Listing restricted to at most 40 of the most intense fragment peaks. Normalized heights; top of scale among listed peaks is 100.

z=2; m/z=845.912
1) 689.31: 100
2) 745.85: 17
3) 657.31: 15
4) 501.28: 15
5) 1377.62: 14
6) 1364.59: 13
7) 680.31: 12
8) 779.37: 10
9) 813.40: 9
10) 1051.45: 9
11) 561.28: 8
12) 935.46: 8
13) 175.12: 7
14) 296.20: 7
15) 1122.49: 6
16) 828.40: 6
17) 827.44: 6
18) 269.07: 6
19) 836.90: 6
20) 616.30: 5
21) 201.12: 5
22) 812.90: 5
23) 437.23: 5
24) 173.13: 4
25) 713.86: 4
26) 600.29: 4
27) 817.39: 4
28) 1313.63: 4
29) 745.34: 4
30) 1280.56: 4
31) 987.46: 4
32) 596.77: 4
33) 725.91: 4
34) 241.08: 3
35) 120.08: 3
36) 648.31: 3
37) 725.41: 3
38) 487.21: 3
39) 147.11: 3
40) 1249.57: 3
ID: LSLPGTASM(+15.99)QQGSNQR 99%
Cleavages seen: 8 of 15
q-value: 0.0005
Interpreted peaks: {"y_1": 175.12, "y_5": 561.28, "y_7": 817.39, "y_9": 1051.45, "y_10": 1122.49, "y_12": 1280.56, "y_13": 1377.62, "y_13++": 689.31, "y_14++": 745.85, "b_2": 201.12, "y_9-CH4SO": 987.46, "y_13-CH4SO++": 657.31, "y_13-H2O++": 680.31, "y_14-CH4SO++": 713.86, "b_3-H2O": 296.20, "a_2": 173.13, "prec-H2O++": 836.90}

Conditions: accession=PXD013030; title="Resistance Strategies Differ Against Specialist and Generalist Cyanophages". Conditions of this sample: organism: Synechococcus; treatment: cyanophage infection. Digestion enzyme: trypsin. Run on Q Exactive, fragmented with HCD.